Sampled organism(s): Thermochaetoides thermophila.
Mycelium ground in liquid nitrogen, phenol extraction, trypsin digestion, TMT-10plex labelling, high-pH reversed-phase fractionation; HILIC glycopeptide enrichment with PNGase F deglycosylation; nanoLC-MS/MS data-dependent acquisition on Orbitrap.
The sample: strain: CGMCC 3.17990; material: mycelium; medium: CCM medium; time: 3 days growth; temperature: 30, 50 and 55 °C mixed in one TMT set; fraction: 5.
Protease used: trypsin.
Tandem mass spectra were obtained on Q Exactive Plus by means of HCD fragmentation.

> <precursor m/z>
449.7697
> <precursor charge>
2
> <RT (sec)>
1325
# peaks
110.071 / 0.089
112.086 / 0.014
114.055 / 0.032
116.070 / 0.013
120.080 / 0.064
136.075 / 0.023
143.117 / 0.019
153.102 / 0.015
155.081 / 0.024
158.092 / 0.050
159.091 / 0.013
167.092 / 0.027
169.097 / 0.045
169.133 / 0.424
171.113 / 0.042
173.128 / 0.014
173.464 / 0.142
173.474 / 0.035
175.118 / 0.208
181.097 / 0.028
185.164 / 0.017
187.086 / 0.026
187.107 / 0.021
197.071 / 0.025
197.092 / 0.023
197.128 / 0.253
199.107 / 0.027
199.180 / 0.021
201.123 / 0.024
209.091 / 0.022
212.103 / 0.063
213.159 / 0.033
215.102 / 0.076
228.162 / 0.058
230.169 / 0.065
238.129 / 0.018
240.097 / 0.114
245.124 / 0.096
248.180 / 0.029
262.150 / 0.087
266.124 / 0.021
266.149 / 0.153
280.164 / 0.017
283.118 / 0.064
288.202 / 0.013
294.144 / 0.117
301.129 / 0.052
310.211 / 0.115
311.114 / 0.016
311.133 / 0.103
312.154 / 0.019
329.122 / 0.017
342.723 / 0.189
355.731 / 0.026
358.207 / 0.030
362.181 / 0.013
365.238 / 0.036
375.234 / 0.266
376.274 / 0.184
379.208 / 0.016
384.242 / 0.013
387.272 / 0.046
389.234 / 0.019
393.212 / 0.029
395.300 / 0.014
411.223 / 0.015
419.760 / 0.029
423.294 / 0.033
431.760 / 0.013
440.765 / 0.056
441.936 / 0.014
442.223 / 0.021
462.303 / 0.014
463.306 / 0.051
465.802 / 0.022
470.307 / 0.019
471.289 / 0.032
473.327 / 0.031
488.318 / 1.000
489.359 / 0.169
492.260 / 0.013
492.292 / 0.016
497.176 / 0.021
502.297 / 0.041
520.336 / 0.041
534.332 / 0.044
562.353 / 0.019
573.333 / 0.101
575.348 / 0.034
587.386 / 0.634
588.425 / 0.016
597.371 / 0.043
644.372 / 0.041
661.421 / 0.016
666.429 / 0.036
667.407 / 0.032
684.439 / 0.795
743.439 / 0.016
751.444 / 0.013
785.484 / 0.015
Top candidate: (ac)-ATPVLLSR [near certain]
Explained intensity: 65% | Protein match: RRM domain-containing protein (CTHT_0002050, G0RZ83) | Residues: 2-9 | Species: Chaetomium thermophilum | Order not shown by the fragments: none
Fragment matches: immonium R-NH3 112.086, b1+ 114.055, y1-NH3+ 158.092, PV-CO internal 169.133, TP-CO internal 171.113, LS-CO internal 173.128, y1+ 175.118, TP-H2O internal 181.097, VL-CO internal 185.164, a2+ 187.107, b2-H2O+ 197.092, PV internal 197.128, TP internal 199.107, LS internal 201.123, VL internal 213.159, b2+ 215.102, y2-NH3+ 245.124, y2+ 262.150, b3-H2O+ 294.144, PVL internal 310.211, b3+ 312.154, y6++ 342.723, y3-NH3+ 358.207, y3+ 375.234, y7-H2O++ 384.242, b4-H2O+ 393.212, b4+ 411.223, PVLL internal 423.294, precursor-H2O++ 440.765, y4-H2O+ 470.307, y4-NH3+ 471.289, y4+ 488.318, y5+ 587.386, y6-H2O+ 666.429, y6-NH3+ 667.407, y6+ 684.439, y7+ 785.484